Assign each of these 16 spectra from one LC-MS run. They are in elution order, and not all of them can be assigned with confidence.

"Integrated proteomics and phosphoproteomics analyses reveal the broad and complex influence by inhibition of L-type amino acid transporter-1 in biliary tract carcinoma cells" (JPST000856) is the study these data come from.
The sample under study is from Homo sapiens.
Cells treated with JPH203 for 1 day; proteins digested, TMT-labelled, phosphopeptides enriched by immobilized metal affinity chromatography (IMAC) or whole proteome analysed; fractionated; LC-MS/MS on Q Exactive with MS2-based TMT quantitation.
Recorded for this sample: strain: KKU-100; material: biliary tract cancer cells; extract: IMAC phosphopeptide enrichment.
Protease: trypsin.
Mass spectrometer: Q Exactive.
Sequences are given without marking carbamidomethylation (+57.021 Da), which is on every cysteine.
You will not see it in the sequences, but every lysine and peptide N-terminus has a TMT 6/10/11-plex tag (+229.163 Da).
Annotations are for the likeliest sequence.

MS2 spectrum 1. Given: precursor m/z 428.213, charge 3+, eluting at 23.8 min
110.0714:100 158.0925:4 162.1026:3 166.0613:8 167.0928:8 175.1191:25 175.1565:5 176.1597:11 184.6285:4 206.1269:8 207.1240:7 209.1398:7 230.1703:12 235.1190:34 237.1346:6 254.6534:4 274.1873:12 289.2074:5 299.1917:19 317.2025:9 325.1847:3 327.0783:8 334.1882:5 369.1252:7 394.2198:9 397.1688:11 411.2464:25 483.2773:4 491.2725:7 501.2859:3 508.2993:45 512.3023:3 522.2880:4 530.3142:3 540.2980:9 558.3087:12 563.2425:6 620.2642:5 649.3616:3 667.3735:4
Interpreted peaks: 175.1191: y1 +R, 274.1873: y2 +V, 411.2464: y3 +H, 206.1269: y3^2, 508.2993: y4 +P, 254.6534: y4^2, 397.1688: b1 +S(ph), 158.0925: y1-17, 394.2198: y3-17, 491.2725: y4-17, 483.2773: b3-98, 563.2425: b3-18, 540.2980: b4-98, 620.2642: b4-18, 207.1240: int. HP-28, 209.1398: int. HV-28, 235.1190: int. HP, 237.1346: int. HV, 334.1882: int. PHV, 110.0714: Imm-H, 230.1703: intact tag
Sequence: S(ph)PSGHPHVR
Assignment confidence: 95%
Chemical formula: C49[13C]4H85N17[15N]O17P; Monoisotopic mass: 1281.6182 Da; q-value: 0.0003; From protein: Palladin (PALLD, Q8WX93); Position in protein: 1104-1112; Protein's organism: Homo sapiens

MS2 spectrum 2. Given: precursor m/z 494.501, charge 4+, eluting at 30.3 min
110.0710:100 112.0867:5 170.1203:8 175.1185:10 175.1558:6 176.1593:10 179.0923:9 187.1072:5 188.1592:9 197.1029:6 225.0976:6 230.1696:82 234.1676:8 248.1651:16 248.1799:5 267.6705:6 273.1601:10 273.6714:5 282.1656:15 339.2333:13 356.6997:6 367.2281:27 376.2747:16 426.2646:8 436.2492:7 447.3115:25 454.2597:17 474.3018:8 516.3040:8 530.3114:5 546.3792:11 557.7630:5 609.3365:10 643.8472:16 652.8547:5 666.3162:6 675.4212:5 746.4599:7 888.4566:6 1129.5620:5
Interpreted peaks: 376.2747: y1 +K, 447.3115: y2 +A, 546.3792: y3 +V, 675.4212: y4 +E, 746.4599: y5 +A, 516.3040: y7^2 +ER, 609.3365: y9^2 +GE, 367.2281: b1 +H, 454.2597: b2 +S, 643.8472: y10-98^2, 436.2492: b2-18, 666.3162: b10-98^2, 339.2333: a1, 426.2646: a2, 197.1029: int. SH-28, 225.0976: int. SH, 110.0710: Imm-H, 112.0867: Imm-R-17, 230.1696: intact tag
Sequence: HSHS(ph)GEERAEVAK
Assignment confidence: 95%
Chemical formula: C74[13C]8H134N23[15N]2O29P; Monoisotopic mass: 1973.9726 Da; From protein: Cyclin-dependent kinase 13 (CDK13, Q14004); Position in protein: 235-247; Protein's organism: Homo sapiens

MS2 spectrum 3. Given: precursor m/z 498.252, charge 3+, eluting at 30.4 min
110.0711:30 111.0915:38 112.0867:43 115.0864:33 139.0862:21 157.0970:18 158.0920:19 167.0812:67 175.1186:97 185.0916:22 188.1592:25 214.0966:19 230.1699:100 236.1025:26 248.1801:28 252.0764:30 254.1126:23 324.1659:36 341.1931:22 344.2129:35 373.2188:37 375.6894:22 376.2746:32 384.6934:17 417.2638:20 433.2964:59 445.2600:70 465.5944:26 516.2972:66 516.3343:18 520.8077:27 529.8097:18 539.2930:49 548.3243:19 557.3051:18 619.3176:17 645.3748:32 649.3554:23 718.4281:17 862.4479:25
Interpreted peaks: 175.1186: y1 +R, 373.2188: y3 +PT, 344.2129: b1 +N, 445.2600: b2 +T, 516.2972: b3 +A, 158.0920: y1-17, 539.2930: y5-98, 417.2638: a2, 465.5944: p-98^3, 341.1931: int. PSR, 112.0867: Imm-R-17, 230.1699: intact tag
Sequence: NTAPSRPS(ph)PTR
Assignment confidence: 75%
Other contenders: NTAPS(ph)RPSPTR 25%
From protein: Nuclear receptor coactivator 5 (NCOA5, Q9HCD5); Position in protein: 2-12; Protein's organism: Homo sapiens

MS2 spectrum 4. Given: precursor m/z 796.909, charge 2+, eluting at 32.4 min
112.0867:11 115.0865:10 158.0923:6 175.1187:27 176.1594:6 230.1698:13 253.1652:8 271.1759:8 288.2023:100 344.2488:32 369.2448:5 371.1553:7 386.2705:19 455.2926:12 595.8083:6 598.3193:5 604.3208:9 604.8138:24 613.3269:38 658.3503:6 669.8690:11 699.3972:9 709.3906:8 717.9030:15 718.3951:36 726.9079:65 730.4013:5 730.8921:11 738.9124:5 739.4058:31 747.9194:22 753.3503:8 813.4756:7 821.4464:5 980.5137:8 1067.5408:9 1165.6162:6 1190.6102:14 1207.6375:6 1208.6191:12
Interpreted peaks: 175.1187: y1 +R, 288.2023: y2 +L, 658.3503: y6, 386.2705: b1 +R, 158.0923: y1-17, 271.1759: y2-17, 455.2926: b2-98, 1207.6375: b9-98, 604.3208: b9-98^2, 747.9194: p-98^2, 371.1553: int. PTGD, 112.0867: Imm-R-17, 230.1698: intact tag
Sequence: RS(ph)PERPTGDLR
Assignment confidence: 90%
Other contenders: RSPERPT(ph)GDLR 10%
Chemical formula: C60[13C]4H111N21[15N]O23P; Monoisotopic mass: 1591.8035 Da; From protein: Zinc finger CCCH domain-containing protein 13 (ZC3H13, Q5T200); Position in protein: 76-86; Protein's organism: Homo sapiens

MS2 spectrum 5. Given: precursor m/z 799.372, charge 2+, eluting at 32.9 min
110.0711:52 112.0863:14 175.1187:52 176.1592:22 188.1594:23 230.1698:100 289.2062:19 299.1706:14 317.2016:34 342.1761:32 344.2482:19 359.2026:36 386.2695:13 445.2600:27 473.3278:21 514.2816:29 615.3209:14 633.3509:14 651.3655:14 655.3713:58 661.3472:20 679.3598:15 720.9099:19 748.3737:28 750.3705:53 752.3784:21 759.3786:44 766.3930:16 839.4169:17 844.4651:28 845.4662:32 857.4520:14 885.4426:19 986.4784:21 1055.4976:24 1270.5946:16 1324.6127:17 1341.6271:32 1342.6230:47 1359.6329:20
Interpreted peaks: 175.1187: y1 +R, 359.2026: y3 +PS, 615.3209: y5 +QQ, 752.3784: y6 +H, 839.4169: y7 +S, 986.4784: y8 +F, 317.2016: b1 +S, 445.2600: b2 +Q, 342.1761: y3-17, 1055.4976: y9-98, 514.2816: b3-98, 661.3472: b4-98, 885.4426: b6-98, 289.2062: a1, 110.0711: Imm-H, 112.0863: Imm-R-17, 230.1698: intact tag
Sequence: SQS(ph)FSHQQPSR
Assignment confidence: 95%
Chemical formula: C61[13C]4H102N20[15N]O24P; Monoisotopic mass: 1596.7249 Da; From protein: Trafficking protein particle complex subunit 14 (TRAPPC14, Q8WVR3); Position in protein: 515-525; Protein's organism: Homo sapiens

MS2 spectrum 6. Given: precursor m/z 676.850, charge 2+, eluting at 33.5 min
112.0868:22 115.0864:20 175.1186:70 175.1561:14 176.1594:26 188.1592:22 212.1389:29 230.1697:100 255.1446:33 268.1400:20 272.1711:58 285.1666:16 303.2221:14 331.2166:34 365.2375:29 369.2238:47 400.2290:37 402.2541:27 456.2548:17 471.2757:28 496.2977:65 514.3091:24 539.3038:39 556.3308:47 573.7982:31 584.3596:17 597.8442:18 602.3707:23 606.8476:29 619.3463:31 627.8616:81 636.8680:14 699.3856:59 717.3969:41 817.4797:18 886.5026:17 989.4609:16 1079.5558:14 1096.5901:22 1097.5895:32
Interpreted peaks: 175.1186: y1 +R, 272.1711: y2 +P, 369.2238: y3 +P, 817.4797: b3 +DKD, 255.1446: y2-17, 886.5026: b4-98, 627.8616: p-98^2, 112.0868: Imm-R-17, 230.1697: intact tag
Sequence: DKDS(ph)PPR
Assignment confidence: 70%
Other contenders: TS(ph)QTRTPPR 5%

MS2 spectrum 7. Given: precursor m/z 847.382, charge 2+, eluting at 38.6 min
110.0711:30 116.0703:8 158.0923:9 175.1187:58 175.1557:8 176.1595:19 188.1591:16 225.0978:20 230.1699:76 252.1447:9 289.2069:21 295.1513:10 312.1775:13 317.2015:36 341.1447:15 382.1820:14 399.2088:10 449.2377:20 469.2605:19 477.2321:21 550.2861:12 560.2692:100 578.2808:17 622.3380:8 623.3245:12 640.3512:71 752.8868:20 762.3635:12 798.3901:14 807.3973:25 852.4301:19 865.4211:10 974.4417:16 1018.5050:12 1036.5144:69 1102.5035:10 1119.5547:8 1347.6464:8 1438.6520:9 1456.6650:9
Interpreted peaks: 175.1187: y1 +R, 312.1775: y2 +H, 399.2088: y3 +S, 640.3512: y5 +QI, 852.4301: y7 +PD, 1036.5144: y9 +PS, 317.2015: b1 +S, 477.2321: b2 +C, 158.0923: y1-17, 295.1513: y2-17, 382.1820: y3-17, 622.3380: y5-18, 623.3245: y5-17, 1018.5050: y9-18, 1119.5547: y10-98, 560.2692: b3-98, 289.2069: a1, 449.2377: a2, 798.3901: p-98^2, 225.0978: int. SH, 341.1447: int. PDQ, 110.0711: Imm-H, 230.1699: intact tag
Sequence: SCT(ph)PSPDQISHR
Assignment confidence: 95%
Chemical formula: C63[13C]4H110N20[15N]O26PS; Monoisotopic mass: 1692.7494 Da; From protein: Zinc finger CCCH-type antiviral protein 1 (ZC3HAV1, Q7Z2W4); Position in protein: 271-282; Protein's organism: Homo sapiens

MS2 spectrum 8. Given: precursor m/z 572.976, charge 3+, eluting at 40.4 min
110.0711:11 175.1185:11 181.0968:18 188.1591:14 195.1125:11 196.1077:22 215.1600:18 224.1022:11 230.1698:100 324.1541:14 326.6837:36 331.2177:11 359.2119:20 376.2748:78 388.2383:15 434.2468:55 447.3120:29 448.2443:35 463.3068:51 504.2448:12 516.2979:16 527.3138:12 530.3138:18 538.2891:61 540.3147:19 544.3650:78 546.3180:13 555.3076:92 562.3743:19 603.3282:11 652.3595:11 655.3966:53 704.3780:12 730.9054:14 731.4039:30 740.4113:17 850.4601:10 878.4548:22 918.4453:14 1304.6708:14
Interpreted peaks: 376.2748: y1 +K, 447.3120: y2 +A, 544.3650: y3 +P, 359.2119: b1 +E, 448.2443: b6^2, 555.3076: b3-17, 652.3595: b4-17, 326.6837: b4-17^2, 878.4548: b6-17, 538.2891: b8-98^2, 331.2177: a1, 388.2383: a2, 540.3147: p-98^3, 195.1125: int. PP, 324.1541: int. PPE, 230.1698: intact tag
Sequence: EGRPPEPT(ph)PAK
Assignment confidence: 99%
Chemical formula: C67[13C]8H124N17[15N]2O24P; Monoisotopic mass: 1715.9013 Da; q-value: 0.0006; From protein: Serine/arginine repetitive matrix protein 2 (SRRM2, Q9UQ35); Position in protein: 2592-2602; Protein's organism: Homo sapiens

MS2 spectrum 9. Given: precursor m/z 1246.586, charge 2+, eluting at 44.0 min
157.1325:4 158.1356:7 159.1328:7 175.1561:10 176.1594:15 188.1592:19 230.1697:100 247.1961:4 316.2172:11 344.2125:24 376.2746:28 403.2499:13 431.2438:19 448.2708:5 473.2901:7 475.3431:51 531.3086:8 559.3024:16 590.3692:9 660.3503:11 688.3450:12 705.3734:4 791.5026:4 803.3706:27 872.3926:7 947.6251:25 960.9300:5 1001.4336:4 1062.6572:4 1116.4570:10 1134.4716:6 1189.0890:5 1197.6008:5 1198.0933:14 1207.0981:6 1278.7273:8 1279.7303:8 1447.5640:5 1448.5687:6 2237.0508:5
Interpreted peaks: 376.2746: y1 +K, 475.3431: y2 +V, 590.3692: y3 +D, 947.6251: y4 +K, 1062.6572: y5 +D, 1278.7273: y7 +SE, 344.2125: b1 +N, 431.2438: b2 +S, 559.3024: b3 +Q, 688.3450: b4 +E, 803.3706: b5 +D, 872.3926: b6-98, 1001.4336: b7-98, 1116.4570: b8-98, 1447.5640: b11-98, 316.2172: a1, 403.2499: a2, 531.3086: a3, 660.3503: a4, 1197.6008: p-98^2, 473.2901: int. DK, 230.1697: intact tag, 1198.0933: p-98^2 M+1, 1279.7303: y7 M+1, 1448.5687: b11-98 M+1
Sequence: NSQEDS(ph)EDSEDKDVK
Assignment confidence: 95%
Chemical formula: C90[13C]12H166N22[15N]3O44P; Monoisotopic mass: 2491.1572 Da; From protein: Nuclear ubiquitous casein and cyclin-dependent kinase substrate 1 (NUCKS1, Q9H1E3); Position in protein: 53-67; Protein's organism: Homo sapiens

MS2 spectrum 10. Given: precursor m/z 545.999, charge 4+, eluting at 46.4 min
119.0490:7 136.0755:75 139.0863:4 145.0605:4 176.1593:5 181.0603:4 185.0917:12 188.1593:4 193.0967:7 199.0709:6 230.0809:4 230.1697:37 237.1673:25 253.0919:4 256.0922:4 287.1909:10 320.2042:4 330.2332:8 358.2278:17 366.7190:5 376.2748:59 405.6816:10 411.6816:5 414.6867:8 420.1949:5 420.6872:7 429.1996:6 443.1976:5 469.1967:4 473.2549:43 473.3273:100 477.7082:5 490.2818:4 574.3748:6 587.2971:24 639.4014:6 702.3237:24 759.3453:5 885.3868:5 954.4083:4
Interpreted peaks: 376.2748: y1 +K, 473.3273: y2 +P, 237.1673: y2^2, 574.3748: y3 +T, 287.1909: b1 +G, 358.2278: b2 +A, 473.2549: b3 +D, 587.2971: b4 +N, 702.3237: b5 +D, 759.3453: b6 +G, 885.3868: b8-98, 330.2332: a2, 145.0605: int. GS, 136.0755: Imm-Y, 230.1697: intact tag
Sequence: GADNDGS(ph)GSESGYTTPK
Assignment confidence: 95%
Chemical formula: C81[13C]8H140N21[15N]2O38P; Monoisotopic mass: 2179.9676 Da; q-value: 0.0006; From protein: FMR1-interacting protein NUFIP2 (NUFIP2, Q7Z417); Position in protein: 206-222; Protein's organism: Homo sapiens

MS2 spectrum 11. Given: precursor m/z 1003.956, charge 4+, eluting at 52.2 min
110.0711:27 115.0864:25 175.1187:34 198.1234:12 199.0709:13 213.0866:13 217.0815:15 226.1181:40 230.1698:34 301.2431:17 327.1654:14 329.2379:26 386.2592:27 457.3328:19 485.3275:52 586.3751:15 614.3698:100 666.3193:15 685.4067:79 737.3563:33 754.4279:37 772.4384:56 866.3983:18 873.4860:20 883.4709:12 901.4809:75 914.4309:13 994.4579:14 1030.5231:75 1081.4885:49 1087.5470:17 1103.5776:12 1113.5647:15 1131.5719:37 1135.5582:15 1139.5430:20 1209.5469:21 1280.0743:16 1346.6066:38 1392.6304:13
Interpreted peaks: 175.1187: y1 +R, 226.1181: y3^2 +FE, 666.3193: y5 +SQ, 737.3563: y6 +A, 866.3983: y7 +E, 994.4579: y8 +Q, 1081.4885: y9 +S, 1209.5469: y10 +Q, 1346.6066: y11 +H, 329.2379: b1 +V, 386.2592: b2 +G, 485.3275: b3 +V, 614.3698: b4 +E, 685.4067: b5 +A, 772.4384: b6 +S, 901.4809: b7 +E, 1030.5231: b8 +E, 1131.5719: b9 +T, 1280.0743: y24-98^2, 1392.6304: y26-98^2, 754.4279: b6-18, 883.4709: b7-18, 1113.5647: b9-18, 1135.5582: b21-98^2, 301.2431: a1, 457.3328: a3, 586.3751: a4, 873.4860: a7, 1103.5776: a9, 199.0709: int. SE-18, 217.0815: int. SE, 327.1654: int. TPQ, 110.0711: Imm-H, 230.1698: intact tag
Sequence: VGVEASEETPQTSSSSARPGT(ph)PSDHQSQEASQFER
Assignment confidence: 25%
Other contenders: VGVEASEETPQTS(ph)SSSARPGTPSDHQSQEASQFER 20%; VGVEASEETPQTSS(ph)SSARPGTPSDHQSQEASQFER 15%; VGVEASEETPQTSSSS(ph)ARPGTPSDHQSQEASQFER 15%

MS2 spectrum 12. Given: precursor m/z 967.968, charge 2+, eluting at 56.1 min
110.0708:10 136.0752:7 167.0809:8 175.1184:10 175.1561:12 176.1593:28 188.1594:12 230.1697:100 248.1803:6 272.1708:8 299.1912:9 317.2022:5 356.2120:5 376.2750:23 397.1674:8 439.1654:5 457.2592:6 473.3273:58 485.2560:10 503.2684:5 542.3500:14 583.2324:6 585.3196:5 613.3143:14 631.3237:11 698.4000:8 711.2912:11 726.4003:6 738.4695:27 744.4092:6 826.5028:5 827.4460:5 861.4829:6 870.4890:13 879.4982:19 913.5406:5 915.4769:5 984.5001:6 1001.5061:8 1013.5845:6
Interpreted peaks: 376.2750: y1 +K, 473.3273: y2 +P, 397.1674: b1 +S(ph), 583.2324: b3 +GE, 711.2912: b4 +Q, 542.3500: y3-98, 738.4695: y5-98, 1013.5845: y8-98, 356.2120: b2-98, 485.2560: b3-98, 613.3143: b4-98, 726.4003: b5-98, 827.4460: b6-98, 1001.5061: b8-98, 230.1697: intact tag
Sequence: S(ph)GEQITSSPVS(ph)PK
Assignment confidence: 99%
Chemical formula: C71[13C]8H135N17[15N]2O32P2; Monoisotopic mass: 1933.9205 Da; From protein: Inositol hexakisphosphate and diphosphoinositol-pentakisphosphate kinase 2 (PPIP5K2, O43314); Position in protein: 1006-1018; Protein's organism: Homo sapiens

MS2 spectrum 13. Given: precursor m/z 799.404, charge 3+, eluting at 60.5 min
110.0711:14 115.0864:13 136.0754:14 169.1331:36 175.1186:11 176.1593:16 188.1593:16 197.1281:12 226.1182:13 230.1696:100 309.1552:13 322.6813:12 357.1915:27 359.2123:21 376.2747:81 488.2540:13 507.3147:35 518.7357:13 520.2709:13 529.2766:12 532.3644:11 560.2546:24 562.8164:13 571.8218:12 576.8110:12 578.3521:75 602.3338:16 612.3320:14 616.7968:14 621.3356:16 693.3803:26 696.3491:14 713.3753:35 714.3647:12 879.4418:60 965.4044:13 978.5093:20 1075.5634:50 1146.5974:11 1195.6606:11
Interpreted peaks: 376.2747: y1 +K, 507.3147: y2 +M, 578.3521: y3 +A, 693.3803: y4 +D, 879.4418: y6 +GE, 978.5093: y7 +V, 1075.5634: y8 +P, 1146.5974: y9 +A, 359.2123: b1 +E, 488.2540: b2 +E, 322.6813: b3^2 +R, 518.7357: b6^2 +S(ph)PQ, 529.2766: y8-18^2, 621.3356: y10-18^2, 713.3753: b4-98, 357.1915: b4-98^2, 520.2709: b7-98^2, 560.2546: b7-18^2, 576.8110: b8-98^2, 616.7968: b8-18^2, 612.3320: b9-98^2, 169.1331: int. PV-28, 197.1281: int. PV, 226.1182: int. PQ, 230.1696: intact tag
Sequence: EERS(ph)PQTLAPVGEDAMK
Assignment confidence: 99%
Chemical formula: C93[13C]8H169N24[15N]2O36PS; Monoisotopic mass: 2395.1860 Da; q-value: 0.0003; From protein: Symplekin (SYMPK, Q92797); Position in protein: 1240-1256; Protein's organism: Homo sapiens

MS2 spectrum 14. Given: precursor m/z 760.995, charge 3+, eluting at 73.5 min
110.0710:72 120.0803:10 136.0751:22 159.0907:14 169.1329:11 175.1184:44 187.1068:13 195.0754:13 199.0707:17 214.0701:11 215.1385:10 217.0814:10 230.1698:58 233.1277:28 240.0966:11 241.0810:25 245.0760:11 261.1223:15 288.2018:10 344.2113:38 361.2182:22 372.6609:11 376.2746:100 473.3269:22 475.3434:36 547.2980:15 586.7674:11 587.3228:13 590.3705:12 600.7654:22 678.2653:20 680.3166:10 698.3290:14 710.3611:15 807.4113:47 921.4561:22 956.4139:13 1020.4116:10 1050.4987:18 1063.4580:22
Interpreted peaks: 175.1184: y1 +R, 361.2182: y3 +SV, 547.2980: y4 +W, 710.3611: y5 +Y, 807.4113: y6 +P, 921.4561: y7 +N, 1050.4987: y8 +E, 344.2113: b1 +N, 1020.4116: b7-98, 136.0751: Imm-Y, 159.0907: Imm-W, 230.1698: intact tag
Sequence: NSS(ph)M(ox)DEEIENPYWSVR
Assignment confidence: 60%
Other contenders: NS(ph)SM(ox)DEEIENPYWSVR 40%
From protein: Dixin (DIXDC1, Q155Q3); Position in protein: 184-199; Protein's organism: Homo sapiens

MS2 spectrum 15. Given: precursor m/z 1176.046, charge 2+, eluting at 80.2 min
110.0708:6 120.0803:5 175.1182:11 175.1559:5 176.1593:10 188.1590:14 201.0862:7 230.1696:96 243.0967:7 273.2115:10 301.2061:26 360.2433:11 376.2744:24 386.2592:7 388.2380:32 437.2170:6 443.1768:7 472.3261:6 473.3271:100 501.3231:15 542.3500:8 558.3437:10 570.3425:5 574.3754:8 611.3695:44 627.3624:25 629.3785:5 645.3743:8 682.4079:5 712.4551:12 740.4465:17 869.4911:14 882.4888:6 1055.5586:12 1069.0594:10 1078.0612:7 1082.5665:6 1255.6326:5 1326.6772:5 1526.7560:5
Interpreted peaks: 376.2744: y1 +K, 473.3271: y2 +P, 301.2061: b1 +A, 388.2380: b2 +S, 501.3231: b3 +L, 558.3437: b4 +G, 542.3500: y3-98, 629.3785: y4-98, 627.3624: b5-98, 740.4465: b6-98, 869.4911: b7-98, 1055.5586: b9-98, 1255.6326: b11-98, 1326.6772: b12-98, 1526.7560: b14-98, 273.2115: a1, 360.2433: a2, 201.0862: int. EA, 230.1696: intact tag
Sequence: ASLGS(ph)LEGEAEAEASS(ph)PK
Assignment confidence: 95%
Chemical formula: C87[13C]8H159N21[15N]2O41P2; Monoisotopic mass: 2350.0748 Da; From protein: Neuroblast differentiation-associated protein AHNAK (AHNAK, Q09666); Position in protein: 5748-5765; Protein's organism: Homo sapiens

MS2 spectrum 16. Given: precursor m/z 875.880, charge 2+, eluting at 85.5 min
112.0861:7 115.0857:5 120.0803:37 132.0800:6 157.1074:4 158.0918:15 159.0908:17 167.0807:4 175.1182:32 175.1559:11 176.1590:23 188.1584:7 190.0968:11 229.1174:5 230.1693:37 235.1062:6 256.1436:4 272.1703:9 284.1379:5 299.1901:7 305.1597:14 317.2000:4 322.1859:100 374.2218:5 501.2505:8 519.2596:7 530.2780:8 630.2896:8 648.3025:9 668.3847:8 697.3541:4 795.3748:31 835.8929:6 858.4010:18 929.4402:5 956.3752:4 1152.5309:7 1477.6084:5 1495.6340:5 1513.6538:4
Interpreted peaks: 175.1182: y1 +R, 322.1859: y2 +F, 795.3748: y6, 1152.5309: y9 +ELD, 317.2000: b1 +S, 956.3752: b6, 157.1074: y1-18, 158.0918: y1-17, 305.1597: y2-17, 501.2505: b3-98, 630.2896: b4-98, 858.4010: b6-98, 929.4402: b7-98, 229.1174: int. LD, 112.0861: Imm-R-17, 120.0803: Imm-F, 159.0908: Imm-W, 230.1693: intact tag
Sequence: SS(ph)DELDAWTDFR
Assignment confidence: 80%
Other contenders: S(ph)SDELDAWTDFR 20%
From protein: Forkhead box protein O3 (FOXO3, O43524); Position in protein: 299-310; Protein's organism: Homo sapiens